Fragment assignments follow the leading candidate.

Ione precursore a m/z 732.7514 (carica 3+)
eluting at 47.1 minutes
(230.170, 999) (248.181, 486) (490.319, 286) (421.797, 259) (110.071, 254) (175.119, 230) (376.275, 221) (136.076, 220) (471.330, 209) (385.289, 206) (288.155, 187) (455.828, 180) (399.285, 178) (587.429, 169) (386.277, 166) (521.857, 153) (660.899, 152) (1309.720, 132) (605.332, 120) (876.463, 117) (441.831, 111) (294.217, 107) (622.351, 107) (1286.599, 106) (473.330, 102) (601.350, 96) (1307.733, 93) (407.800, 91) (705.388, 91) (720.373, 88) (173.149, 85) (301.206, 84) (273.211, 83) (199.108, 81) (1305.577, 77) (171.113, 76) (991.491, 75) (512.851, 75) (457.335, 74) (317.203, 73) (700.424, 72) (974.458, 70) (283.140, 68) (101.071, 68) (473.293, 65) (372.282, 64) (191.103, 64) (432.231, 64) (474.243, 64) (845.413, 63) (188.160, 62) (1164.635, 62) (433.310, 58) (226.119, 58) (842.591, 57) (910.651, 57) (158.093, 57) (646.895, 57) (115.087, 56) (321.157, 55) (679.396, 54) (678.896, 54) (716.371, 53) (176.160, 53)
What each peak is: y(1) at 175.119, y(4) at 474.243, y(6) at 716.371, y(7) at 845.413, y(8) at 974.458, y(11) at 1286.599, b(1) at 587.429, b(1)^2 at 294.217, b(3)^2 at 399.285, b(4) at 910.651, b(4)^2 at 455.828, y(1)-NH3 at 158.093, immonium Q at 101.071, whole tag at 230.170
Call: [+229.1629]-K[+229.1629]PILPSQEELEANNR, probability 99%
Modified residues: a TMT 6/10/11-plex tag on the N-terminus and a TMT 6/10/11-plex tag on K1; Share of listed intensity explained: 29%; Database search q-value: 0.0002; Precursor neutral mass: 2195.232 Da

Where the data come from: The peptides result from digestion with trypsin. Acquisition: HCD on Q Exactive.